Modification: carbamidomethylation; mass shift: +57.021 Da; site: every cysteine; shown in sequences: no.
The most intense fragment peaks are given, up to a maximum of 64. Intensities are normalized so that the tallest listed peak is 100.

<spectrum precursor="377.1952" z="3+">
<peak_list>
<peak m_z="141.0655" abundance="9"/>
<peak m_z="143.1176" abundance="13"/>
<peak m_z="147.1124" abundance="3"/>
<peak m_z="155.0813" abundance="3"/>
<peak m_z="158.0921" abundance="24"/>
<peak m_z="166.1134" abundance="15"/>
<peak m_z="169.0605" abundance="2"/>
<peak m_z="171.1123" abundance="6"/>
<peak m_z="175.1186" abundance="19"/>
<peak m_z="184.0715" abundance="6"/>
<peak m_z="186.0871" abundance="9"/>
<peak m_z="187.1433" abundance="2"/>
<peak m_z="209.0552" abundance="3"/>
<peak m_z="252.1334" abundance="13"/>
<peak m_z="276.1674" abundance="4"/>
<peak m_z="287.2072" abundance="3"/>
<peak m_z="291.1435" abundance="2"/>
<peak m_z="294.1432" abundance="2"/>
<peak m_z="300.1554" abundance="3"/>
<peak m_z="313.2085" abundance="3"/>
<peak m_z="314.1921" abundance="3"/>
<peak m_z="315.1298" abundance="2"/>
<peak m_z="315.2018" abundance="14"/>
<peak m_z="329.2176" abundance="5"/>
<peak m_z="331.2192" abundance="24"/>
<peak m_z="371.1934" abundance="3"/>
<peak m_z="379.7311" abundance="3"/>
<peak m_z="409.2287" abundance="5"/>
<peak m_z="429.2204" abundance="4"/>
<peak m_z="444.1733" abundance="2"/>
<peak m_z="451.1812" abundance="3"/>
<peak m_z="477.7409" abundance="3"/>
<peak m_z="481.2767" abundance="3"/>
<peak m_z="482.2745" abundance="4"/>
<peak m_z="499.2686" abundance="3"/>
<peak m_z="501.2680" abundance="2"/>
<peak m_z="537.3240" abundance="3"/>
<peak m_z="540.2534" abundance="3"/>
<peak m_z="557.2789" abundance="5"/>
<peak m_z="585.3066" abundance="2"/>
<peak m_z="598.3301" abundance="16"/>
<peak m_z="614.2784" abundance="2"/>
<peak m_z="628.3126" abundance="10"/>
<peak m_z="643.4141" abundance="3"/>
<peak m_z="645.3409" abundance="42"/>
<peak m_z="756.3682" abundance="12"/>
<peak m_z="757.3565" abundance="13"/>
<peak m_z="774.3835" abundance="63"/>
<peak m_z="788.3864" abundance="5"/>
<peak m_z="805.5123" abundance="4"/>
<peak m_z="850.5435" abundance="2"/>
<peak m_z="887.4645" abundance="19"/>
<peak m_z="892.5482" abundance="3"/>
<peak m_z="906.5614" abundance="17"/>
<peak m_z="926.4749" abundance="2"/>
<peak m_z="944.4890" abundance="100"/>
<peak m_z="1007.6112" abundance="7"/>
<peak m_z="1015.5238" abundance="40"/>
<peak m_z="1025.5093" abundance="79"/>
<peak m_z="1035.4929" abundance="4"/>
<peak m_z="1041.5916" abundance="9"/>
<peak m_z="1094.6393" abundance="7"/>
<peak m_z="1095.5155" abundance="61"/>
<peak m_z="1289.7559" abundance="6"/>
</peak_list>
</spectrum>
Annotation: 175.1186 [y1+ +R] | 331.2192 [y2+ +R] | 166.1134 [y2++] | 645.3409 [y5+ +AQD] | 774.3835 [y6+ +E] | 887.4645 [y7+ +I] | 944.4890 [y8+ +G] | 1015.5238 [y9+ +A] | 186.0871 [b2+ +NA] | 313.2085 [y2-H2O+] | 314.1921 [y2-NH3+] | 429.2204 [y3-NH3+] | 557.2789 [y4-NH3+] | 628.3126 [y5-NH3+] | 756.3682 [y6-H2O+] | 757.3565 [y6-NH3+] | 926.4749 [y8-H2O+] | 169.0605 [b2-NH3+] | 158.0921 [a2+] | 371.1934 [precursor-H2O+++] | 143.1176 [internal GI-CO] | 171.1123 [internal GI] | 300.1554 [internal GIE] | 315.1298 [internal AQD] | 444.1733 [internal EAQD]
Peptide call: NAGIEAQDRR, probability 99%
Formula: C44H76N18O17
Calculated monoisotopic mass: 1128.5636 Da
Explained intensity: 57%
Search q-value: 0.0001
Protein match: Isoform 2 of Synaptopodin (SYNPO, Q8N3V7-2)
Location: 670-679
Precursor neutral mass: 1128.564 Da
Order not shown by the fragments: A6-D8

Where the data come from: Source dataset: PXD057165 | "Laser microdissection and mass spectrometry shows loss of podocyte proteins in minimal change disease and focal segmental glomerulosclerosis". This one is from Homo sapiens. Proteolytic enzyme: trypsin. Mass spectrometer used: Q Exactive.